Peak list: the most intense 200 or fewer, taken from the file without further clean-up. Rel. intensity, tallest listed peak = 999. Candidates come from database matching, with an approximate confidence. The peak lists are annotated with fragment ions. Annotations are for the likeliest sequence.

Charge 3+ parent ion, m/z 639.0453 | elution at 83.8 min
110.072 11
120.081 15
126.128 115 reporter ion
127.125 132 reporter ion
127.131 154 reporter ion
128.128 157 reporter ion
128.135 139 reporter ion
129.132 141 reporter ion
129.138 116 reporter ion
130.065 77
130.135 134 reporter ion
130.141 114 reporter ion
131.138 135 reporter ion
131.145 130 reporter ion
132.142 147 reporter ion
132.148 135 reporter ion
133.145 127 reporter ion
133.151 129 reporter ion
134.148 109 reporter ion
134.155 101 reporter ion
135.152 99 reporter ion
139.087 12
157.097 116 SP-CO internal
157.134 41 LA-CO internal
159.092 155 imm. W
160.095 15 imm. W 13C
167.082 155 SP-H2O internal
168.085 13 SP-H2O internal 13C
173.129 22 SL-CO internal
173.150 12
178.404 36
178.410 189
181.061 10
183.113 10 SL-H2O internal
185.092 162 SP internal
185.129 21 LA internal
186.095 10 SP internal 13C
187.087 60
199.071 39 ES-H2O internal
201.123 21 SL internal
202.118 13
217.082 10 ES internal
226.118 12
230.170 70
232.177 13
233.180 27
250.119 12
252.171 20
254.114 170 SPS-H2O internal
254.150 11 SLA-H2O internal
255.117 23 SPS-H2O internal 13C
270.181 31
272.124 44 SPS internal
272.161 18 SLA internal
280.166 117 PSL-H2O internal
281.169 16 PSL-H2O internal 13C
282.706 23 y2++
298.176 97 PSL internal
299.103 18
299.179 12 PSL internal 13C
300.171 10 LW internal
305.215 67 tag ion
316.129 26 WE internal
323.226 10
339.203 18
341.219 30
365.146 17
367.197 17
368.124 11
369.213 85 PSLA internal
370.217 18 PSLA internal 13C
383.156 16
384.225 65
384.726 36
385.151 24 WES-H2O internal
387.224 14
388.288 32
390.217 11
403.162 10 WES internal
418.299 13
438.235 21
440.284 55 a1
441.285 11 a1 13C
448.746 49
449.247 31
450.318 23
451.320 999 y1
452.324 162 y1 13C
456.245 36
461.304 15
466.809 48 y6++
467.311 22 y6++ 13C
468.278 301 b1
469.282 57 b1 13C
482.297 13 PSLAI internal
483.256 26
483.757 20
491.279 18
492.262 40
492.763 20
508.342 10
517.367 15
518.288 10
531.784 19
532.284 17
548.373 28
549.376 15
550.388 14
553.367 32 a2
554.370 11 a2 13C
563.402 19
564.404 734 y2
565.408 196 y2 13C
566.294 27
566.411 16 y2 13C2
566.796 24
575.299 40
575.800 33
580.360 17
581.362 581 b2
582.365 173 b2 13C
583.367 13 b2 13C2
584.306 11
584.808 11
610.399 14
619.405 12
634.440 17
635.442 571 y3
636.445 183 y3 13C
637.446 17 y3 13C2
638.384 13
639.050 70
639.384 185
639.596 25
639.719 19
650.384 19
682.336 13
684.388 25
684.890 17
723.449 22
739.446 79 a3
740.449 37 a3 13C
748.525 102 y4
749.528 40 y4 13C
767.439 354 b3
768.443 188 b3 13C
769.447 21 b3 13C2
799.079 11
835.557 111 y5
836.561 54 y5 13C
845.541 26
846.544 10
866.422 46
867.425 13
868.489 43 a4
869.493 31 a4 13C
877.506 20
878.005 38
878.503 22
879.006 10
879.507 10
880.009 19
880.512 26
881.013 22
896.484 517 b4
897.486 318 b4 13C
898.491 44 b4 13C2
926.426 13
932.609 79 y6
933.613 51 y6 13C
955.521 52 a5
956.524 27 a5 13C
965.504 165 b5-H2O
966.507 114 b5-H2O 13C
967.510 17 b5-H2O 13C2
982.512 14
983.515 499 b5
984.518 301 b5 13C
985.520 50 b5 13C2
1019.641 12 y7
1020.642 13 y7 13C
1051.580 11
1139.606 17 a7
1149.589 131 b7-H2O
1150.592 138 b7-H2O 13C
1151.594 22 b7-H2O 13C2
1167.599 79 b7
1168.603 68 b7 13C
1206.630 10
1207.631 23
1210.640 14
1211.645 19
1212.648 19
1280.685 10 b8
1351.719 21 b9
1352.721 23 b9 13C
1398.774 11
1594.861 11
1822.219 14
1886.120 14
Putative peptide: (+304.21)-YLWESPSLAIK(+304.21) (prob. 0.99)
Mods: a TMTpro tag on the N-terminus and a TMTpro tag on K11
Monoisotopic mass: 1914.1112 Da
Precursor mass error: +1.5 ppm
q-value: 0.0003
Neutral mass: 1914.114 Da
Order not fixed by the main ion series: none

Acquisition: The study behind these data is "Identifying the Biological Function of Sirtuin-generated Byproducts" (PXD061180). The sample comes from Homo sapiens. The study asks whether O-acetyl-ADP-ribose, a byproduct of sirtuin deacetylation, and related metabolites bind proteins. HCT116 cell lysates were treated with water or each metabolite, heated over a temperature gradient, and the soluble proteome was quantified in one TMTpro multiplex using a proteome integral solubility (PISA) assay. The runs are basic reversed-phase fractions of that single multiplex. Sample details: strain: HCT116; material: cell lysate; extract: soluble fraction after 48-58 °C heat gradient; multiplexed treatments: water control, O-acetyl-ADP-ribose, ADP-ribose, nicotinamide, NAD, AMP (1 mM each). Cleaved with trypsin. The measurements used Orbitrap Fusion Lumos as the mass spectrometer and HCD for fragmentation.